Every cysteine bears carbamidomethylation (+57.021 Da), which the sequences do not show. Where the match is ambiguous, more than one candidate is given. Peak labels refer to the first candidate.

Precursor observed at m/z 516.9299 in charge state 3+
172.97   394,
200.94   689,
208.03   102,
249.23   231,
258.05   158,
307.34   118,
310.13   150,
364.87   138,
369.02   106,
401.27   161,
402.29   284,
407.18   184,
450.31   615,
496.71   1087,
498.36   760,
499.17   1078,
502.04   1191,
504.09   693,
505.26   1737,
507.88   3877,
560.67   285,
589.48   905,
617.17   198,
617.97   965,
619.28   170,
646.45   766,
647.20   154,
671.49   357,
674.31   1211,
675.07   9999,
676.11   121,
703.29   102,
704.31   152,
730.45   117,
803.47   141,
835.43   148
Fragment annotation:
mz,ion
560.67,y13++
589.48,y14++
617.97,y15++
646.45,y16++
675.07,y17++
450.31,y17+++
200.94,b2+
671.49,b17++
172.97,a2+
505.26,b13-H2O++ or y6-NH3+
Call: AEGGGGGGR(+6)PGAPAAGDGK(+4), firm
Modified residues: a heavy SILAC label on R9 and a SILAC label on K19
Molecular formula: C55[13C]6H95[2H]4N23O24
Explained intensity: 57%
Backbone bonds with an ion: 6 of 18
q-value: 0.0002
Measured neutral mass: 1547.768 Da
Order not fixed by the main ion series: A1-E2, G7-D17, G18-K19

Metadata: The biological material was derived from Homo sapiens. Recorded for this sample: strain: Flp-In T-REx 293; material: cells; time: 3 h induction. Proteolysis was carried out with trypsin. The instrument used was LTQ Orbitrap Elite. MS2 resolution: low (0.5 m/z tolerance).